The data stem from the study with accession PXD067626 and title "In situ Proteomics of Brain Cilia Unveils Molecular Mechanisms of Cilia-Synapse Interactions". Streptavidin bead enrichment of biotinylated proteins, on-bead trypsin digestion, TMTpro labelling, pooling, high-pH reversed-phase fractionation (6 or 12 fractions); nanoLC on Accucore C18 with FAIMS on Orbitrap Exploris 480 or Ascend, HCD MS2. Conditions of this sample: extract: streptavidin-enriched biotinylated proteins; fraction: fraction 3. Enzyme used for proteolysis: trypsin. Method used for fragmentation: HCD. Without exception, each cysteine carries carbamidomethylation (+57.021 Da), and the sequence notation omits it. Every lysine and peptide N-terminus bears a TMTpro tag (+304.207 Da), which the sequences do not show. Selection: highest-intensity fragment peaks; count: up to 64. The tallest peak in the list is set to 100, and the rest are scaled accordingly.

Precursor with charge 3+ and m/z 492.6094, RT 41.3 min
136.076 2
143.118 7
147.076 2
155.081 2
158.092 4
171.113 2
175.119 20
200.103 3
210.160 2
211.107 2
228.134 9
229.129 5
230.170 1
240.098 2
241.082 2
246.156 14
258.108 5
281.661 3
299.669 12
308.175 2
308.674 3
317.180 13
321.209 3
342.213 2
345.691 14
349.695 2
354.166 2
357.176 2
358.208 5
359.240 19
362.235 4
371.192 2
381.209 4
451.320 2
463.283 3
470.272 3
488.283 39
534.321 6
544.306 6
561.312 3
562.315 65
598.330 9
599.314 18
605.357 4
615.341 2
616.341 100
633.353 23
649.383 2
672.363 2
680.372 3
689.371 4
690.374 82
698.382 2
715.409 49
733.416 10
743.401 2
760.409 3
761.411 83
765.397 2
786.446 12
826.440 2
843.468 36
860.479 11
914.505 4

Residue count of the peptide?
Residue count: 12.

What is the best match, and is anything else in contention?
GEAAGAVQELAR, probability 0.99

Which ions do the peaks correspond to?
616.341: y5 | 761.411: b6 | 690.374: b5 | 562.315: b3 | 715.409: y6 | 488.283: y4 | 843.468: y8 | 633.353: b4 | 175.119: y1 | 359.240: y3 | 599.314: y5-17 | 246.156: y2 | 299.669: y5-18(2+) | 786.446: y7 | 860.479: b7 | 733.416: a6 | 228.134: int(VQ) | 598.330: y5-18 | 143.118: int(AV-28) | 544.306: b3-18 | 534.321: a3 | 258.108: int(QE) | 229.129: y2-17 | 358.208: y6(2+) | 914.505: y9 | 362.235: b1 | 158.092: y1-17 | 605.357: a4 | 200.103: int(AAG) | 308.674: y5(2+) | 470.272: y4-18 | 463.283: a2 | 615.341: b4-18 | 357.176: int(VQE) | 171.113: int(AV) | 826.440: y8-17 | 342.213: y3-17 | 349.695: y6-17(2+) | 240.098: int(QE-18) | 743.401: b6-18 | 698.382: y6-17 | 672.363: b5-18 | 371.192: int(QEL)

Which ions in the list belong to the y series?
y1, y2, y3, y4, y5, y6, y7, y8 and y9.

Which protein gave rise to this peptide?
ProSAAS (Pcsk1n, Q9QXV0), residues 66 to 77.

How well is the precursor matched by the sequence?
Taking 492.6094 as the calculated m/z, the error equals -0.1 ppm.

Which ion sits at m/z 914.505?
m/z 914.505, ion y9, the last 9 residues (AGAVQELAR), charge 1+.